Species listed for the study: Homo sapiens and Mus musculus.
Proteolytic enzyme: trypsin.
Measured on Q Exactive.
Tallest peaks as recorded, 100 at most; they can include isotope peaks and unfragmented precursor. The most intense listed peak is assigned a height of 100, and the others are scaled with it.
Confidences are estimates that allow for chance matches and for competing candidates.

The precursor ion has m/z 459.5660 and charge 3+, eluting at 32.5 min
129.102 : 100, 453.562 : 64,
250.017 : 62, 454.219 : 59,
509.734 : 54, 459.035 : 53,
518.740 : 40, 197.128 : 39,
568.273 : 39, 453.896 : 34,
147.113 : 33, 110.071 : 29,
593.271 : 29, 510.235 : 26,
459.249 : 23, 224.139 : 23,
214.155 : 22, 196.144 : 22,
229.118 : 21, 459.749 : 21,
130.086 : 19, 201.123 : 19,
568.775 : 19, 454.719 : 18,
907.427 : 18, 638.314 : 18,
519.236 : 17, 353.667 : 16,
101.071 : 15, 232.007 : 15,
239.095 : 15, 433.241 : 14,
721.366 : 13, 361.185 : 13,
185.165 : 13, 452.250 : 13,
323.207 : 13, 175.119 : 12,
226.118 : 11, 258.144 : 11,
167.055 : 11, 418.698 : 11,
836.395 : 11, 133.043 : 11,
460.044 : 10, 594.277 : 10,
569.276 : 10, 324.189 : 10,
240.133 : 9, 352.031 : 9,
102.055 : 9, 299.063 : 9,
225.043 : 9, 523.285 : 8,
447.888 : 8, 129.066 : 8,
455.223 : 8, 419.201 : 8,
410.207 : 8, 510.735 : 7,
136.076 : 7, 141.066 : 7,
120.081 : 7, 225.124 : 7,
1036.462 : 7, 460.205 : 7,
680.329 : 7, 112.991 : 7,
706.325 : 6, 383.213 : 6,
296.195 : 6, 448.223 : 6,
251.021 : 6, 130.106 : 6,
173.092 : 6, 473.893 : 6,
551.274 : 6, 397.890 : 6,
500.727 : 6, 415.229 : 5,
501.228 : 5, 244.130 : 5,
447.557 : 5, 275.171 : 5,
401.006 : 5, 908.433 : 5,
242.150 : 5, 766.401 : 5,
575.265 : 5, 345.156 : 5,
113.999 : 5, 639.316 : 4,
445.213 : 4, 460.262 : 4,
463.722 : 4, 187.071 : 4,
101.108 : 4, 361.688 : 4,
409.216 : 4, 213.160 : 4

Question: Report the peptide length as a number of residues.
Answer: A total of 12 residues.

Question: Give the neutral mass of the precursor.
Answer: 1375.676 Da [(m/z − 1.00728) × 3].

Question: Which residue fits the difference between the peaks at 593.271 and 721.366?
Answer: Gap: 128.095 | Match: lysine (K) | Residue mass: 128.095

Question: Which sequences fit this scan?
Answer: QLVEADKC(cam)GTQK 0.99

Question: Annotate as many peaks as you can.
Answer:
a(1): 101.071
immonium K: 101.108
immonium E: 102.055
y(1)-H2O: 129.102
y(1)-NH3: 130.086
y(1)-H2O 13C: 130.106
immonium C(cam): 133.043
y(1): 147.113
int. LV-CO: 185.165
int. AD: 187.071
int. VE-CO: 201.123
int. LV: 213.160
a(2): 214.155
b(2)-H2O: 224.139
b(2)-NH3: 225.124
int. VE: 229.118
b(2): 242.150
int. DK: 244.130
y(2)-NH3: 258.144
y(2): 275.171
b(3)-H2O: 323.207
b(3)-NH3: 324.189
y(6)++: 361.185
y(6)++ 13C: 361.688
y(4)-H2O: 415.229
y(7)++: 418.698
y(7)++ 13C: 419.201
y(4): 433.241
y(8)-H2O++: 445.213
b(4)-H2O: 452.250
parent-H2O+++: 453.562
parent-H2O+++ 13C: 453.896
y(8)++: 454.219
y(8)++ 13C: 454.719
y(8)++ 13C2: 455.223
b(8)-H2O++: 463.722
y(9)-H2O++: 509.734
y(9)-H2O++ 13C: 510.235
y(9)-H2O++ 13C2: 510.735
y(9)++: 518.740
b(5)-H2O: 523.285
y(10)++: 568.273
y(10)++ 13C: 568.775
y(10)++ 13C2: 569.276
y(5)-H2O: 575.265
y(5): 593.271
y(5) 13C: 594.277
b(6)-H2O: 638.314
b(6)-H2O 13C: 639.316
y(6): 721.366
b(7)-H2O: 766.401
y(7): 836.395
y(8): 907.427
y(8) 13C: 908.433
y(9): 1036.462